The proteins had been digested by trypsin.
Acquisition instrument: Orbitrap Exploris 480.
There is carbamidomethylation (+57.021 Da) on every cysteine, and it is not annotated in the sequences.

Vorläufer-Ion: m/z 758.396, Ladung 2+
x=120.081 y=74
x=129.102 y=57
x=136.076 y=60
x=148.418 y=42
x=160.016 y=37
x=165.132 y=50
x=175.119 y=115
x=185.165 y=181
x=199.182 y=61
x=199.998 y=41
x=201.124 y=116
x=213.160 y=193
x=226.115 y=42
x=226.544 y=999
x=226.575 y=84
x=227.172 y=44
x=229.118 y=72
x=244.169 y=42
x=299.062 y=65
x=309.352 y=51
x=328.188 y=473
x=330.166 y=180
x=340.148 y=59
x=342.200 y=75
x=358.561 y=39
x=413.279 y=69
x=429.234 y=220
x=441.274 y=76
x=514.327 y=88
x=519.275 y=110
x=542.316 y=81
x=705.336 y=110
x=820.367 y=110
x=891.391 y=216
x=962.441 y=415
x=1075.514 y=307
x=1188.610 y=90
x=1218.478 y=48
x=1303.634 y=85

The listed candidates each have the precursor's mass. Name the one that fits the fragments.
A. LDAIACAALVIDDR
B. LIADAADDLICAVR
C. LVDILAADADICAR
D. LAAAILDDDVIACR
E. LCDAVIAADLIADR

Option C. How many b and y ions does each candidate match? 2 for A, 2 for B, 12 for C, 2 for D and 1 for E.

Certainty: 99%
Marked peaks: 175.119 y1 | 519.275 y4 | 705.336 y6 | 820.367 y7 | 891.391 y8 | 962.441 y9 | 1075.514 y10 | 1188.610 y11 | 1303.634 y12 | 213.160 b2 | 328.188 b3 | 441.274 b4 | 185.165 a2 | 413.279 a4 | 201.124 DI-CO internal | 229.118 DI internal